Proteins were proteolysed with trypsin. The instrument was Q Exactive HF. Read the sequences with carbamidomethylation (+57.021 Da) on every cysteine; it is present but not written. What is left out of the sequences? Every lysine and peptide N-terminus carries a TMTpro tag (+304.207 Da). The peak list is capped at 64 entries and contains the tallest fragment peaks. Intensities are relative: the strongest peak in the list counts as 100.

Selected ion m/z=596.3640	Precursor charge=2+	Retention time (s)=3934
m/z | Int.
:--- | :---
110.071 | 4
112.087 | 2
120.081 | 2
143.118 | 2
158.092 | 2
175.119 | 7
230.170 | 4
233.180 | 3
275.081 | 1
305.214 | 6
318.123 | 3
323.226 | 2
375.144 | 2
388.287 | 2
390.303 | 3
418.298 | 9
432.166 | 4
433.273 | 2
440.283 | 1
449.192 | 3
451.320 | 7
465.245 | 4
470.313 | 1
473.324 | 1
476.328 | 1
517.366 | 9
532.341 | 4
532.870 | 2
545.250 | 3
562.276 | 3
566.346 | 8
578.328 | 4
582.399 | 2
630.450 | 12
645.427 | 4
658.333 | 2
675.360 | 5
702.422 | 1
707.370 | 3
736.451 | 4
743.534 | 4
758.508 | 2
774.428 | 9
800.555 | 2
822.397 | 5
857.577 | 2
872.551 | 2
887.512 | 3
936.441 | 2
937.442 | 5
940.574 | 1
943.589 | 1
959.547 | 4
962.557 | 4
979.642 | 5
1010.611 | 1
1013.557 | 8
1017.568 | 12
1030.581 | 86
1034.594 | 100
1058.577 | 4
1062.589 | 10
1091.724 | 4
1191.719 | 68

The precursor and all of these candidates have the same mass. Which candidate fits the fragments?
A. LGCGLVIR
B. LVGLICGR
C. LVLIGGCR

C; LVLIGGCR.

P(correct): 0.99
Fragment assignments:
112.09 imm. R-NH3
158.09 y1-NH3
175.12 y1
305.21 whole tag
318.12 y2-NH3
375.14 y3-NH3
390.30 a1
418.30 b1
432.17 y4-NH3
449.19 y4
517.37 b2
545.25 y5-NH3
562.28 y5
630.45 b3
658.33 y6-NH3
675.36 y6
743.53 b4
774.43 y7
800.56 b5
857.58 b6
1191.72 p
Looks chimeric with: CLEDNLGIDK, charge 3, m/z 595.66; its peaks: y1 451.32, y2 566.35, b2 578.33, b3 707.37, y4 736.45, b4 822.40, b5 936.44